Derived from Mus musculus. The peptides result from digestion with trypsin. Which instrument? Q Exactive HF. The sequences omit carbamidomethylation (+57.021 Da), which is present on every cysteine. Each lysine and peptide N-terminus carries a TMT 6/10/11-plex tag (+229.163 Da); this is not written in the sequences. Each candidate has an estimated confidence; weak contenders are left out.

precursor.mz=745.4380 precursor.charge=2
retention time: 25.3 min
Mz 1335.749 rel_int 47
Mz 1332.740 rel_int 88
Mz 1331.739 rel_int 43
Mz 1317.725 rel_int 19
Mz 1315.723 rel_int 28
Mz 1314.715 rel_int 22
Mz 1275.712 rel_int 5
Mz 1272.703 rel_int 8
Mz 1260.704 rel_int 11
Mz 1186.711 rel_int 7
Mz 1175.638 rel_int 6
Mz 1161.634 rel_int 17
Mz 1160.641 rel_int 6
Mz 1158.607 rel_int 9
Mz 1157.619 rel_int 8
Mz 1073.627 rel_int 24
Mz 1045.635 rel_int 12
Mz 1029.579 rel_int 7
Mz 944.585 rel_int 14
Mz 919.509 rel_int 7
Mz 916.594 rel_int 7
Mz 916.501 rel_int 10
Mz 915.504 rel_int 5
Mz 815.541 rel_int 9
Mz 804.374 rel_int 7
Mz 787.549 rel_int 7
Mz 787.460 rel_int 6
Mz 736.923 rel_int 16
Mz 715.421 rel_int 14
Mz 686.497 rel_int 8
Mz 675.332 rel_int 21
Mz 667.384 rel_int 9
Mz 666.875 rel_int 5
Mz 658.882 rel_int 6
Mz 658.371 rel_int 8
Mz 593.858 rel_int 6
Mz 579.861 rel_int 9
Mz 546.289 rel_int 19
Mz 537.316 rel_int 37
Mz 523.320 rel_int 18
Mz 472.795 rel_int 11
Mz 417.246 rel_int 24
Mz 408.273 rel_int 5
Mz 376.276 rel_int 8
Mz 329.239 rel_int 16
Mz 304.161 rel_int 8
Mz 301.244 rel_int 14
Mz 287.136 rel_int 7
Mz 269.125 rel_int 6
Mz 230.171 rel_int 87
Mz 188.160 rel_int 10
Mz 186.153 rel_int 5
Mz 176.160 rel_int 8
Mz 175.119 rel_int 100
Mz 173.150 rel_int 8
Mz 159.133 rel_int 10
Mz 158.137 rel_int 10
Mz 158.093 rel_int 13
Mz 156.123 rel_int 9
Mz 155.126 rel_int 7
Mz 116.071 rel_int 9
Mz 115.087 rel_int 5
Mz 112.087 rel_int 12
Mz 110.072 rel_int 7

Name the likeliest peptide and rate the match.
VKEEEIER - 0.99

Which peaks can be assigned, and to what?
y1: 175.12
cleaved tag: 230.17
b5^2: 537.32
b5: 1073.63
y3: 417.25
y5: 675.33
y4: 546.29
y7: 1161.63
b1: 329.24
prec-NH3^2: 736.92
b4: 944.59
a1: 301.24
y1-NH3: 158.09
a5: 1045.64
immonium R-NH3: 112.09
b4^2: 472.80
b3: 815.54
y2: 304.16
b2: 686.50
b6: 1186.71
y2-NH3: 287.14
a3: 787.55
y6: 804.37
a4: 916.59
b6^2: 593.86

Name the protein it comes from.
Homer protein homolog 1 (Homer1, Q9Z2Y3), residues 274 to 281.

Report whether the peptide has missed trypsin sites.
Number missed: 1, directly after K2.